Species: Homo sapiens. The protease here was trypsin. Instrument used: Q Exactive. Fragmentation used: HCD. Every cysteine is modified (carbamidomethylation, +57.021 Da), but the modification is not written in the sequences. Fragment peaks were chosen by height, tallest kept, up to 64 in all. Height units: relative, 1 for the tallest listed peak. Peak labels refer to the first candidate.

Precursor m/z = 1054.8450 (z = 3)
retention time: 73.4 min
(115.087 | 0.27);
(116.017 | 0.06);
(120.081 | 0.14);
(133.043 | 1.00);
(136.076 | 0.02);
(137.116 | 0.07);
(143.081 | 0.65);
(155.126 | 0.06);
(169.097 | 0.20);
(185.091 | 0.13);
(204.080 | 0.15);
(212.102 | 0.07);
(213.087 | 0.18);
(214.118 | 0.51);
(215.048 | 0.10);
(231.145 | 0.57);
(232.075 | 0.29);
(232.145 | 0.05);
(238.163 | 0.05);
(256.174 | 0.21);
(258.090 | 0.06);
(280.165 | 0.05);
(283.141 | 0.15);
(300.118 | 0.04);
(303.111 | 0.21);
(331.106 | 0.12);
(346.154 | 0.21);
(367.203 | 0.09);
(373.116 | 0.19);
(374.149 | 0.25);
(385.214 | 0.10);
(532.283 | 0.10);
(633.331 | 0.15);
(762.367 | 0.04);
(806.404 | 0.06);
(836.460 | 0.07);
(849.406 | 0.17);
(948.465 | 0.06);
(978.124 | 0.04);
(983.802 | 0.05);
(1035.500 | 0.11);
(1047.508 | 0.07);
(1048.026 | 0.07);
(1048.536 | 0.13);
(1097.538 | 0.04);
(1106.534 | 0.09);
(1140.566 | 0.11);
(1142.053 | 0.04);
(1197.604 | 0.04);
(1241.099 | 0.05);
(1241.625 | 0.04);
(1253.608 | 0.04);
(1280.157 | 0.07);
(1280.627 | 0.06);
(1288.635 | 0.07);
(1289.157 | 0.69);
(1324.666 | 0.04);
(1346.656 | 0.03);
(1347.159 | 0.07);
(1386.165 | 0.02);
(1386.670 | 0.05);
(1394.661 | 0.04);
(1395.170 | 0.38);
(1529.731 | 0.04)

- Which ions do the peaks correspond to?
  133.043 imm. C(cam)
1289.157 y22++
143.081 b2
214.118 b3
1395.170 y24++
232.075 int. AC
115.087 a2
374.149 b4
256.174 y2
346.154 a4
303.111 int. AAC
373.116 int. CPD
213.087 int. PD
849.406 y7
204.080 int. AC-CO
633.331 y5
120.081 imm. F
185.091 int. PS
1140.566 y19++
1035.500 y9
532.283 y4
385.214 y3
367.203 y3-H2O
1106.534 y10
1280.157 y22-H2O++
137.116 y1-H2O
1047.508 y17++
1347.159 y23++ M+1
948.465 y8
1280.627 y22-NH3++
155.126 y1
258.090 int. CP
983.802 y25+++
238.163 y2-H2O
1386.670 y24-NH3++
300.118 int. DPS
1529.731 y13
1253.608 y11
762.367 y6
1346.656 y23++
136.076 imm. Y
1386.165 y24-H2O++

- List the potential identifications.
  {"AAACPDPSLSVWR[Label:13C(6)15N(4)]PDIYFASVSETFETK[Label:13C(6)15N(2)]": 0.99}